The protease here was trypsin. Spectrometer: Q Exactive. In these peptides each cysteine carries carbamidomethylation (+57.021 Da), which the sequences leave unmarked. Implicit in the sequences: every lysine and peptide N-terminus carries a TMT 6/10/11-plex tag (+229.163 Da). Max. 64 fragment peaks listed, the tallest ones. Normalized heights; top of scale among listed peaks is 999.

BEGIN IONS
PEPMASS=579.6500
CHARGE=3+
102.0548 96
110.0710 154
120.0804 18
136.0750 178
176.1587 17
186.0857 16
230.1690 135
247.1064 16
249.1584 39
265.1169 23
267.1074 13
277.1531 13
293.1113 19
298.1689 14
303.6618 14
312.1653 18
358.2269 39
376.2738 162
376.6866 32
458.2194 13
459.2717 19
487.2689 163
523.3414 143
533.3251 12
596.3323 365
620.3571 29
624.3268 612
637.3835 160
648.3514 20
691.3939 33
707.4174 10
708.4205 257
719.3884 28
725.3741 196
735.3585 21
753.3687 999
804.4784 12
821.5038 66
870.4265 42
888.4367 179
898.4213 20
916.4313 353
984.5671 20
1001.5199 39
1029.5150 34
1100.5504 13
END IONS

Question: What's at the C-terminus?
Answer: K, that is, lysine.

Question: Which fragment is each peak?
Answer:
y1: 376.2738
y2: 523.3414
y3: 637.3835
y4: 708.4205
y5: 821.5038
y6: 984.5671
b1: 358.2269
b2: 487.2689
b3: 624.3268
b4: 753.3687
b5: 916.4313
b6: 1029.5150
b7: 1100.5504
y3-NH3: 620.3571
y4-NH3: 691.3939
y5-NH3: 804.4784
b3-H2O^2+: 303.6618
b4-H2O: 735.3585
b5-H2O: 898.4213
a2: 459.2717
a3: 596.3323
a4: 725.3741
a5: 888.4367
a6: 1001.5199
internal-AN: 186.0857
internal-YI-CO: 249.1584
internal-EY-CO: 265.1169
internal-EH: 267.1074
internal-YI: 277.1531
internal-EY: 293.1113
immonium E: 102.0548
immonium H: 110.0710
immonium F: 120.0804
immonium Y: 136.0750
whole tag: 230.1690

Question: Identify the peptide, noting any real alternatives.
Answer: {"QEHEYIANFK": "secure"}